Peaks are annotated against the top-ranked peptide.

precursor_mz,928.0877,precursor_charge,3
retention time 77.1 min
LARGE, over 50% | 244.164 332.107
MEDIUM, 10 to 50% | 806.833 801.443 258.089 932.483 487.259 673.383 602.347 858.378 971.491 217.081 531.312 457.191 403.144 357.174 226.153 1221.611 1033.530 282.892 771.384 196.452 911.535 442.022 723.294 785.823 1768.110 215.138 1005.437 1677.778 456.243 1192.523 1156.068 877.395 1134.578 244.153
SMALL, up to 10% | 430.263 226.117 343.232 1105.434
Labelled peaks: y2 244.16 | y3 343.23 | y4 430.26 | y5 531.31 | y6 602.35 | y7 673.38 | y8 801.44 | y9 932.48 | y10 1033.53 | y11 1134.58 | y12 1221.61 | y16 1677.78 | b2 217.08 | b3 332.11 | b4 403.14 | b9 858.38 | b11 1105.43 | y2-H2O 226.15 | internal C(+57.02)P 258.09 | internal APST 357.17 | internal PSTAV 456.24 | internal PTEE 457.19
Possible identities:
  SEDAPSTAVSC(+57.02)PTEESTTMQAATSVPK (0.99)
Modified residues: carbamidomethylation on C11
Molecular formula: C112H184N30O48S2
Mass error: +3.3 ppm
Backbone bonds with an ion: 16 of 26
Protein's organism: Sparus aurata
Observed mass: 2781.241 Da
Residues the ladder does not order: S1-E2, P5-V9, S10-C11, P12-E15, P26-K27

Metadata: The sample was taken from Sparus aurata. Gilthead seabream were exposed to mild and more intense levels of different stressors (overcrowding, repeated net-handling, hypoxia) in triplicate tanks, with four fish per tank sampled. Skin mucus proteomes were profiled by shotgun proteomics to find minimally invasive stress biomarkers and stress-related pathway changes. Conditions of this sample: material: skin mucus; treatment: repeated net-handling. Peptides were generated by digestion with trypsin. The experiment used Q Exactive as its mass spectrometer.